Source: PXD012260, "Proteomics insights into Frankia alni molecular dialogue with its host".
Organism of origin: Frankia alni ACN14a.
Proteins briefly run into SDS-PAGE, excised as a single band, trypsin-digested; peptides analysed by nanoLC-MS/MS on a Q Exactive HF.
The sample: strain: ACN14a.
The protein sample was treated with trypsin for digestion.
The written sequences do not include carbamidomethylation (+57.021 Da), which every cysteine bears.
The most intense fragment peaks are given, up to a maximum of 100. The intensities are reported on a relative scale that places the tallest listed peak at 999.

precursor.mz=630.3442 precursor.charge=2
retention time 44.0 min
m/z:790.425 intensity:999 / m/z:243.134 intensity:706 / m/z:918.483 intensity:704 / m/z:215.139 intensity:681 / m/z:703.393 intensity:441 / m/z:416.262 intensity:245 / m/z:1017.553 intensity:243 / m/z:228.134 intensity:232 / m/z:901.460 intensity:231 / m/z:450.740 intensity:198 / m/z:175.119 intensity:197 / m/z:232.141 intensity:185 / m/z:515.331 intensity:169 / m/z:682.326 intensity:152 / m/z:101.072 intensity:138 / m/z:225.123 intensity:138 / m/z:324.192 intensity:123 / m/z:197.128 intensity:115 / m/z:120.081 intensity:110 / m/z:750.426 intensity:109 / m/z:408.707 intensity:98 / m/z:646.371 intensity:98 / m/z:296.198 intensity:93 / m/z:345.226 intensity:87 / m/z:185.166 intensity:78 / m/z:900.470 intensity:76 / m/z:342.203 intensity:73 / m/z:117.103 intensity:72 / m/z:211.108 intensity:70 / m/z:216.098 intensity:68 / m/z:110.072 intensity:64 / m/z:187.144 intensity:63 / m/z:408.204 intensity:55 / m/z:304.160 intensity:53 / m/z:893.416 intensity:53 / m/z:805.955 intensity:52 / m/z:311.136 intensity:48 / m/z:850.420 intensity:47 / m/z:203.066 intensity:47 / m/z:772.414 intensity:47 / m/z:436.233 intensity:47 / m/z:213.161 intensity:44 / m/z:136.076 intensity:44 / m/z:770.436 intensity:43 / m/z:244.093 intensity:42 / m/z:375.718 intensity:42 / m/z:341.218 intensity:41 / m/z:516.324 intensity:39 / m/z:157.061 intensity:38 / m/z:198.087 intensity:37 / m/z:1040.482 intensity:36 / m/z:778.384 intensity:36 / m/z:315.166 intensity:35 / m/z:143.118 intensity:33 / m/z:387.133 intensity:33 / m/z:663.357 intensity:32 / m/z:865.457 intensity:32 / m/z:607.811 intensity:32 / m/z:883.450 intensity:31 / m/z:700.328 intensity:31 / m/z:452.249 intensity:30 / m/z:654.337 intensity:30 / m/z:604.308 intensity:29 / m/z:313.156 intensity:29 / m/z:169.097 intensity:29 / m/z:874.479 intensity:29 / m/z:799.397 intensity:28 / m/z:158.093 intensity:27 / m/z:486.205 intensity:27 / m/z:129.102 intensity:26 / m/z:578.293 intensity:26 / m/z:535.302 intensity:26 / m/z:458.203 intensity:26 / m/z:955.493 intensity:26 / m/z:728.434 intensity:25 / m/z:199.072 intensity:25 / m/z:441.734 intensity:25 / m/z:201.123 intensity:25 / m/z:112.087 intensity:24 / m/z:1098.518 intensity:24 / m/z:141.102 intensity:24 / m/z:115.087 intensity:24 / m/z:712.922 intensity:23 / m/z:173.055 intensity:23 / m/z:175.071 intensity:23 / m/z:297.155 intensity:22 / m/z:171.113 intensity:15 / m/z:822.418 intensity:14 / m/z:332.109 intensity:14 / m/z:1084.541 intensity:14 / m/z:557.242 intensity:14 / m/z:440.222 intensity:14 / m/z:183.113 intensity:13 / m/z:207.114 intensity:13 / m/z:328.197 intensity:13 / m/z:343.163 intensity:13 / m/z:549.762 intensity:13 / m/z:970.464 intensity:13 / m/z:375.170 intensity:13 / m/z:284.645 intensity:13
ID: ELVQSGMVALGR
How sure: 99%
Mods: none; Precursor mass error: +2.8 ppm; Explained intensity: 72%; Backbone bonds with an ion: 10 of 11; Protein match: Acetolactate synthase small subunit (ilvH, Q0RDI7); Residues: 146-157; Protein's organism: Frankia alni
Peak identities: [(175.119, "y1"), (232.141, "y2"), (345.226, "y3"), (416.262, "y4"), (515.331, "y5"), (646.371, "y6"), (703.393, "y7"), (790.425, "y8"), (918.483, "y9"), (1017.553, "y10"), (243.134, "b2"), (342.203, "b3"), (158.093, "y1-NH3"), (328.197, "y3-NH3"), (772.414, "y8-H2O"), (900.470, "y9-H2O"), (901.460, "y9-NH3"), (450.740, "y9-H2O^2+"), (225.123, "b2-H2O"), (324.192, "b3-H2O"), (452.249, "b4-H2O"), (215.139, "a2"), (143.118, "internal VA-CO"), (171.113, "internal VA"), (185.166, "internal LV-CO"), (198.087, "internal QS-H2O"), (213.161, "internal LV"), (216.098, "internal QS"), (228.134, "internal VQ"), (297.155, "internal VQS-H2O"), (315.166, "internal VQS"), (341.218, "internal LVQ"), (375.170, "internal SGMV"), (101.072, "Imm-Q"), (112.087, "Imm-R-NH3")]